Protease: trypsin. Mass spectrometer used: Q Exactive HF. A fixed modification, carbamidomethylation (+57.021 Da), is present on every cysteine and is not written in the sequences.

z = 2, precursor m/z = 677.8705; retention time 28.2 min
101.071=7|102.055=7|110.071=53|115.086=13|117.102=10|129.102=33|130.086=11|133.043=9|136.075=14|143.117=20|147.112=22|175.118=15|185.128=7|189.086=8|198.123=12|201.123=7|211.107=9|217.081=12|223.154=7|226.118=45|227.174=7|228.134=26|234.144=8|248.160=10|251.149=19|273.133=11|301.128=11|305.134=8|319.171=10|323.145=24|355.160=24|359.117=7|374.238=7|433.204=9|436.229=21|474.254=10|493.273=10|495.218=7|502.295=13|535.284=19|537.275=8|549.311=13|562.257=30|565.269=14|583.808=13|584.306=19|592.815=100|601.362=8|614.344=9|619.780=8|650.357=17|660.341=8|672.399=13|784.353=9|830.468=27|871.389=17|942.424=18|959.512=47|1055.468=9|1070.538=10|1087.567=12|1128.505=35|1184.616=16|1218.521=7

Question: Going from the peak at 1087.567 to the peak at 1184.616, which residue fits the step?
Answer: Taking the difference yields 97.049, in agreement with proline (P), residue mass 97.053.

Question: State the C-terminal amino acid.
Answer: Lysine, symbol K.

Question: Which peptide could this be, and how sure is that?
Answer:
- AVPQEGTAVQNLK | 0.99

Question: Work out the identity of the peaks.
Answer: y1 (147.112); y3 (374.238); y4 (502.295); y5 (601.362); y6 (672.399); y8 (830.468); y9 (959.512); y10 (1087.567); y11 (1184.616); y11++ (592.815); y1-H2O (129.102); y1-NH3 (130.086); y10-NH3 (1070.538); y10-H2O++ (535.284); y11-H2O++ (583.808); y11-NH3++ (584.306); a2 (143.117); internal PQE (355.160); immonium Q (101.071); immonium E (102.055)

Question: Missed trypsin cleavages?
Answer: No site was missed.